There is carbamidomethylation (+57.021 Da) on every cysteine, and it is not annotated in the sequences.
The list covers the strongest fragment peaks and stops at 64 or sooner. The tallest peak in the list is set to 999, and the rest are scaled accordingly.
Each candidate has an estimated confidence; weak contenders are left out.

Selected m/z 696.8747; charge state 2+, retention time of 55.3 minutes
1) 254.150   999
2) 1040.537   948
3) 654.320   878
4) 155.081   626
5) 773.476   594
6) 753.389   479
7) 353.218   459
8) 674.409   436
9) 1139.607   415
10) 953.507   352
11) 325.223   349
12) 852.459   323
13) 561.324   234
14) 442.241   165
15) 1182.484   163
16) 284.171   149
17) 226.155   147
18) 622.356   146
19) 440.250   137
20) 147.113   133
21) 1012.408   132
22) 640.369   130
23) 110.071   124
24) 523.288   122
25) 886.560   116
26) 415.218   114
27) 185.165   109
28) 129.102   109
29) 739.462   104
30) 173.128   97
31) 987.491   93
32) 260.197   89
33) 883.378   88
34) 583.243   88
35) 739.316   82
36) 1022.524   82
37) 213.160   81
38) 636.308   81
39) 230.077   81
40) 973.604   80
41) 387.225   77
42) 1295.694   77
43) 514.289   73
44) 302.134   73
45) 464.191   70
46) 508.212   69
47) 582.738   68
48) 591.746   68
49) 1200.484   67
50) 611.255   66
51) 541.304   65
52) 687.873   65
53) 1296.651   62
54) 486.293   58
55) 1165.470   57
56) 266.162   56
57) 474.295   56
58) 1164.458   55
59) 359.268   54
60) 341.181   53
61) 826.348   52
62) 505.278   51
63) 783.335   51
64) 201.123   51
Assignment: PGVVSTVVPDSAHK
Confidence: 99%
PTMs: none | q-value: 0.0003 | Precursor neutral mass: 1391.735 Da | Termini: one end was not made by the enzyme | Order not fixed by the main ion series: P9-D10, S11-A12
Peak identities: y1 = 147.113; y2 = 284.171; y4 = 442.241; y6 = 654.320; y7 = 753.389; y8 = 852.459; y9 = 953.507; y10 = 1040.537; y11 = 1139.607; y13 = 1295.694; b2 = 155.081; b3 = 254.150; b4 = 353.218; b5 = 440.250; b6 = 541.304; b7 = 640.369; y1-H2O = 129.102; y2-H2O = 266.162; y6-H2O = 636.308; y10-H2O = 1022.524; b6-H2O = 523.288; b7-H2O = 622.356; a3 = 226.155; a4 = 325.223; prec-H2O++ = 687.873; TV-CO internal = 173.128; TV internal = 201.123; VVST internal = 387.225; PDSAH internal = 508.212; imm. H = 110.071

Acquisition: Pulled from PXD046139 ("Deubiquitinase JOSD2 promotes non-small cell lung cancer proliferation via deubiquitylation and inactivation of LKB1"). Organism: Homo sapiens. Sample details: material: cell lysate affinity pull-down. The enzyme used for digestion was trypsin. Acquisition: HCD on Q Exactive Plus.